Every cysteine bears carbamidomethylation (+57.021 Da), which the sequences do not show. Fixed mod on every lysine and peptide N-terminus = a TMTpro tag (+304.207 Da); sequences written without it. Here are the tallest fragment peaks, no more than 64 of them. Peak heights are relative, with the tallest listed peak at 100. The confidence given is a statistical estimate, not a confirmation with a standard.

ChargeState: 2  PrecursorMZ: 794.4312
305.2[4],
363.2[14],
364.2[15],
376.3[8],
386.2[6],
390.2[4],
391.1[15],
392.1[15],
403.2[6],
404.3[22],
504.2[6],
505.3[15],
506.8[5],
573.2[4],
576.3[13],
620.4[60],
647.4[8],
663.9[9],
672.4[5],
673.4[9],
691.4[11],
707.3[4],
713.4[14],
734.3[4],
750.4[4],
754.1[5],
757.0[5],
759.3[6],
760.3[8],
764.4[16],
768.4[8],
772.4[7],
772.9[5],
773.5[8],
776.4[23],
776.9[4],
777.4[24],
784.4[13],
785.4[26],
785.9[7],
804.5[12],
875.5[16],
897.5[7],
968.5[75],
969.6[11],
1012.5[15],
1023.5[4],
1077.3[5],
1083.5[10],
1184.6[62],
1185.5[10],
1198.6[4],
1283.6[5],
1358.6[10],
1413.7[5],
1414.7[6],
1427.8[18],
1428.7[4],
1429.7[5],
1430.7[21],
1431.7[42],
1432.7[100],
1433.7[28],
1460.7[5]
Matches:
* VTDAIAHWQSR (firm)
Intensity explained: 50%
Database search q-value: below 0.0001
Precursor neutral mass: 1586.848 Da
Ions assigned:
y8: 968.5
y10: 1184.6
b3: 620.4
p-H2O(2+): 785.4
a5: 776.4
b1: 404.3
b6: 875.5
b7: 1012.5
b2: 505.3
y5: 713.4
y6: 784.4
y4: 576.3
b5: 804.5
y8 M+1: 969.6
b4: 691.4
y9: 1083.5
y10 M+1: 1185.5
b9(2+): 663.9
b4-H2O: 673.4
a1: 376.3
y7: 897.5
b10: 1413.7
b7(2+): 506.8
b8: 1198.6
y3: 390.2

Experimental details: Material from Streptomyces formicae was analysed. Sample conditions: material: whole-cell biomass; medium: SFM agar; time: 5 days growth. Digestion of the proteins employed trypsin. The mass spectrometer used was Orbitrap Eclipse, with CID as the fragmentation method. MS2 resolution: low (0.5 m/z tolerance).